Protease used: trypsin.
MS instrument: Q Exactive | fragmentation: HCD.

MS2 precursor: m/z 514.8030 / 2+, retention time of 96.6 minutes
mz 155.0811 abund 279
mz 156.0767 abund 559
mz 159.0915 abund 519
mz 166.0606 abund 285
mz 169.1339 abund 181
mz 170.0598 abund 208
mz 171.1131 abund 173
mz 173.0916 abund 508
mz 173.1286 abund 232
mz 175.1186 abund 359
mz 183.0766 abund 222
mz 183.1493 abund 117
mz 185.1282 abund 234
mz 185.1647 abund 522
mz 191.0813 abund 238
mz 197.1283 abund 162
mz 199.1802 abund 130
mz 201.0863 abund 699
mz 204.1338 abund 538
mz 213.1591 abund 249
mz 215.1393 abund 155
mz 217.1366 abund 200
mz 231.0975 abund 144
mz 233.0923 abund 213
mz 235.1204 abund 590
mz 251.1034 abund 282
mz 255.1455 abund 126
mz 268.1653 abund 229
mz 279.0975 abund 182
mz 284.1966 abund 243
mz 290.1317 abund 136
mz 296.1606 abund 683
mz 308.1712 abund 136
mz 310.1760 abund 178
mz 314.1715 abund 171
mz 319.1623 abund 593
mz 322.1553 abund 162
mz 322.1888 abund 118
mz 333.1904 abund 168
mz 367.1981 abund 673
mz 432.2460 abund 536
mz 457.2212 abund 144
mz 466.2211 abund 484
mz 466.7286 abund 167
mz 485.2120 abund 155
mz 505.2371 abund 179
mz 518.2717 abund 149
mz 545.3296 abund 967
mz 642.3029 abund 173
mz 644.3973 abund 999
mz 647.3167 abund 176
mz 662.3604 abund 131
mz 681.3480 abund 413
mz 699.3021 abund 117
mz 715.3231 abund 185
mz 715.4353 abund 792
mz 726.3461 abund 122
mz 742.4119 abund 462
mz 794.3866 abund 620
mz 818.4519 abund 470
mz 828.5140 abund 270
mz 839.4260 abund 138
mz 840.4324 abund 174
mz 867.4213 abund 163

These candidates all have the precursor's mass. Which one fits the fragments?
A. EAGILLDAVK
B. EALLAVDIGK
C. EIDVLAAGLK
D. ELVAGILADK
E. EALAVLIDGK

The answer is E.

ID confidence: confident, 99%
What each peak is:
m/z 173.0916: a2
m/z 183.0766: b2-H2O
m/z 201.0863: b2
m/z 204.1338: y2
m/z 284.1966: int. LAV
m/z 296.1606: b3-H2O
m/z 314.1715: b3
m/z 319.1623: y3
m/z 367.1981: b4-H2O
m/z 432.2460: y4
m/z 545.3296: y5
m/z 644.3973: y6
m/z 715.4353: y7
m/z 828.5140: y8